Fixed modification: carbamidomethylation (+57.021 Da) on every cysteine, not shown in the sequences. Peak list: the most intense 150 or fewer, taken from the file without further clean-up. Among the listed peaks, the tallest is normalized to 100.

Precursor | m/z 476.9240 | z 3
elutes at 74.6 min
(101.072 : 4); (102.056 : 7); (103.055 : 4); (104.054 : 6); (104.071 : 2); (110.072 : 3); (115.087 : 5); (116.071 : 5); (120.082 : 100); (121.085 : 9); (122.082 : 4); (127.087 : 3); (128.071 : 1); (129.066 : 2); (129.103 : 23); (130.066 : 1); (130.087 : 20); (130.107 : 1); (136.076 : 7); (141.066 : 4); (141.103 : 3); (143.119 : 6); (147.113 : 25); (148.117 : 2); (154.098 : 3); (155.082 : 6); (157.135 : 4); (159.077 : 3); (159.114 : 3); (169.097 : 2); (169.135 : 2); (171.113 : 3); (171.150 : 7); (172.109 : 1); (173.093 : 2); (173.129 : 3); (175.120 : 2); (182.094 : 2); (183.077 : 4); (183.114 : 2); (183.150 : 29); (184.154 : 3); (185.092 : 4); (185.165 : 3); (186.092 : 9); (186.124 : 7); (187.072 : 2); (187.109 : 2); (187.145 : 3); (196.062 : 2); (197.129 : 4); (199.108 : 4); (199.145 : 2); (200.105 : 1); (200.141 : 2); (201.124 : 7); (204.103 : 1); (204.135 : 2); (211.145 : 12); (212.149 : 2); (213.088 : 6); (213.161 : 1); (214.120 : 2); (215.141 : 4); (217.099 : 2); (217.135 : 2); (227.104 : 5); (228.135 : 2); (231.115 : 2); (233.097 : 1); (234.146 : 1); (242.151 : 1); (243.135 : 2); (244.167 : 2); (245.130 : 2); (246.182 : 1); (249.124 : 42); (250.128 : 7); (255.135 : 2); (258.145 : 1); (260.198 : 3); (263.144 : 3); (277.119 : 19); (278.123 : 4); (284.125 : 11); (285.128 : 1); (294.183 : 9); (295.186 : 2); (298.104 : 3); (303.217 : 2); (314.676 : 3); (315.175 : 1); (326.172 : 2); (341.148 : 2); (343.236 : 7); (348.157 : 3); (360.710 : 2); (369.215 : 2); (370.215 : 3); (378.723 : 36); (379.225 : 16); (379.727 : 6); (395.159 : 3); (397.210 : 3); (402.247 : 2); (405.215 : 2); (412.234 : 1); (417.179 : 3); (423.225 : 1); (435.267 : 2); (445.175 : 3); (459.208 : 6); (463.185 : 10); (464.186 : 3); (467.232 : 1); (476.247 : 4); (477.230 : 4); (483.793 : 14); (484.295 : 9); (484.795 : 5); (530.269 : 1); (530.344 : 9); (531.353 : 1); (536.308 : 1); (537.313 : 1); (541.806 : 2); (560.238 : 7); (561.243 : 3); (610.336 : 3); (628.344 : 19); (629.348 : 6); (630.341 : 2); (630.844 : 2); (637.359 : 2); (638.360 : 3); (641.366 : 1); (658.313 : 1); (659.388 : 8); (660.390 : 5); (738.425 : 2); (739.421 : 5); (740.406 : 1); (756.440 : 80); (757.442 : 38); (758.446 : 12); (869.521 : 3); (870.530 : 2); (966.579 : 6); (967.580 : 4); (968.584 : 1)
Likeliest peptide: FEADPLPENIRK 0.98
Elemental formula: C64H101N17O20; Organism: Homo sapiens; Neutral mass: 1427.750 Da; Order not shown by the fragments: F1-E2, N9-I10
Fragment ions:
imm(E)	102.056
imm(F)	120.082
imm(F) 13C	121.085
y1-H2O	129.103
y1-NH3	130.087
y1-H2O 13C	130.107
y1	147.113
y1 13C	148.117
int. AD-CO	159.077
int. PL-CO	183.150
int. PL-CO 13C	184.154
int. DP-CO	185.092
int. AD	187.072
int. PE-CO	199.108
y3-NH3++	200.141
int. PL	211.145
int. PL 13C	212.149
int. DP	213.088
int. PE	227.104
int. NI	228.135
a2	249.124
a2 13C	250.128
b2	277.119
b2 13C	278.123
int. ADP	284.125
int. ADP 13C	285.128
y2	303.217
int. DPL	326.172
int. PEN	341.148
b3	348.157
y6++	378.723
y6++ 13C	379.225
y6++ 13C2	379.727
int. ADPL	397.210
int. DPLP	423.225
y7++	435.267
b4-H2O	445.175
b4	463.185
b4 13C	464.186
y8++	483.793
y8++ 13C	484.295
y8++ 13C2	484.795
y4	530.344
b5	560.238
b5 13C	561.243
int. PENIR	610.336
y5	659.388
y5 13C	660.390
y6-H2O	738.425
y6-NH3	739.421
y6	756.440
y6 13C	757.442
y6 13C2	758.446
y7	869.521
y7 13C	870.530
y8	966.579
y8 13C	967.580
y8 13C2	968.584

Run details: The sample was prepared from Homo sapiens. Sample conditions: method: Q Exactive, LC-MS/MS. The proteins underwent trypsin digestion. Fragmentation by HCD.